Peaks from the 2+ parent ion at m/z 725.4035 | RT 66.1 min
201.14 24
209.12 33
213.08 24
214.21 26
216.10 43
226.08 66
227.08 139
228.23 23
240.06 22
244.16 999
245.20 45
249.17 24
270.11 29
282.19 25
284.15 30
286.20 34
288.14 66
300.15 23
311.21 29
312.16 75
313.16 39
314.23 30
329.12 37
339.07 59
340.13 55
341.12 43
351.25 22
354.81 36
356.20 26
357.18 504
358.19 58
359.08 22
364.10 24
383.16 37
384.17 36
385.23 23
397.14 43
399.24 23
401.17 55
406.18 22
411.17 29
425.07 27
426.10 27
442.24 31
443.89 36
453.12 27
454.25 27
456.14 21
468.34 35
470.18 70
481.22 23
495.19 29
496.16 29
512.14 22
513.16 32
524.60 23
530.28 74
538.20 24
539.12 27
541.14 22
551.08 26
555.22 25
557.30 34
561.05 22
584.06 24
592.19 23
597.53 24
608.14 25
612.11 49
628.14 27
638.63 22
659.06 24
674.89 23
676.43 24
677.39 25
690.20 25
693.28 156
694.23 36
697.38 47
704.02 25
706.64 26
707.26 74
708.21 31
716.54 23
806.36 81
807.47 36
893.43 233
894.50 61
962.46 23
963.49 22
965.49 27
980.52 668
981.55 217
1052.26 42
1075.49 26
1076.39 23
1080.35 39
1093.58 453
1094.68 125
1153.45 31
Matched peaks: b2 (244.16), y8 (980.52), b3 (357.18), y9 (1093.58), y7 (893.43), y8 isotope (981.55), y5 (693.28), b2-NH3 (227.08), y9 isotope (1094.68), y6 (806.36), y4 (530.28), b4 (470.18), b2-H2O (226.08), y2 (288.14), y7 isotope (894.50), b3-H2O (339.07), b3 isotope (358.19), y3 (401.17), a2 (216.10), a3 (329.12), y6 isotope (807.47), y5 isotope (694.23), b5 (557.30), a4 (442.24), y2-H2O (270.11), b4-NH3 (453.12), y8-H2O (962.46)
Peptide matches:
1. DQLLSSLYELIR, probability 99%
Formula: C65H108N16O21 | Monoisotopic mass: 1448.7875 Da | Precursor error: +3.4 ppm | Explained intensity: 67% | Cleavages seen: 9 of 11 | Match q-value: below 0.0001 | Protein match: ESX secretion system protein YukB (yukB, C0SPA7) | Position in protein: 491-502 | Neutral mass: 1448.792 Da | Stretches of unproven order: D1-Q2, I11-R12

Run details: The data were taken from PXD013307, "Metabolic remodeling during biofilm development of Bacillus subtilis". The origin of the sample is Bacillus subtilis subsp. subtilis NCIB 3610 = ATCC 6051 = DSM 10. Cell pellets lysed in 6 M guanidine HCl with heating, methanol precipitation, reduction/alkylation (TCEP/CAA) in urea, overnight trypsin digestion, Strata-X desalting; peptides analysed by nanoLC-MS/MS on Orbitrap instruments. Experimental condition: strain: NCIB 3610; material: pellicle biofilm cells; time: 28 h. Proteolysis was carried out with trypsin. Acquired with HCD fragmentation. Fragments were measured at unit resolution, so match them within 0.5 m/z.